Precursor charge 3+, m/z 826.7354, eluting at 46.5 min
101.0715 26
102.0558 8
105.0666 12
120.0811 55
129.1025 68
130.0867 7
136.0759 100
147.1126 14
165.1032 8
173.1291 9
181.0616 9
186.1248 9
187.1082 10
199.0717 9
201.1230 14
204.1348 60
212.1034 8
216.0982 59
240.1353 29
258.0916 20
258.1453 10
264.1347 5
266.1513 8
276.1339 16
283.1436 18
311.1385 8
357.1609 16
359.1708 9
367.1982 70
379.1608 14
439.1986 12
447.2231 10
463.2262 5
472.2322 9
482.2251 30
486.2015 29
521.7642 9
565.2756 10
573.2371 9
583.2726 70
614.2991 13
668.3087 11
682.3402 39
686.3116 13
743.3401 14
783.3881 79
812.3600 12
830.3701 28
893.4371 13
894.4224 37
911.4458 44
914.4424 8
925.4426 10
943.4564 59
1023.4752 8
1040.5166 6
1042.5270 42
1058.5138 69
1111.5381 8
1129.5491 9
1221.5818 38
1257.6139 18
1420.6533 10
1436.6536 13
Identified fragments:
136.08,immonium Y
783.39,y7
367.20,y3
583.27,y5
1058.51,y9
129.10,y1-H2O
204.13,y2
216.10,internal SQ
943.46,b8
120.08,immonium F
911.45,y8
1042.53,b9
682.34,y6
1221.58,y10
894.42,y8-NH3
482.23,y4
486.20,internal EPC(+57.02)V
240.14,b2-H2O
830.37,b7
101.07,immonium Q
258.09,internal PC(+57.02)
1257.61,b11
283.14,internal YF-CO
276.13,internal FQ
357.16,internal PC(+57.02)V
379.16,internal SQY
147.11,y1
201.12,internal SL
743.34,b6
1436.65,y12
893.44,y8-H2O
614.30,b5
812.36,b7-H2O
439.20,internal QYF
925.44,b8-H2O
187.11,y2-NH3
447.22,y8-H2O^2+
565.28,b10^2+
258.15,b2
573.24,internal PC(+57.02)VES
521.76,b9^2+
173.13,internal SL-CO
472.23,b8^2+
186.12,y2-H2O
1129.55,b10
102.06,immonium E
311.14,internal YF
1111.54,b10-H2O
130.09,y1-NH3
1040.52,y9-H2O
463.23,b8-H2O^2+
Putative peptide: KEPC(+57.02)VESLVSQYFQTVTDYGK
Probability correct: 0.99
Elemental formula: C110H168N26O37S
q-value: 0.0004
Protein: Apolipoprotein A-II (APOA2, P02652)
Position in protein: 26-46
Protein's organism: Homo sapiens
Cleavage: one end was not made by the enzyme
Residues whose order the peaks leave open: K1-E2, P3-V5

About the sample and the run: Species: Homo sapiens. The digesting enzyme was trypsin. Instrument for these spectra: Q Exactive.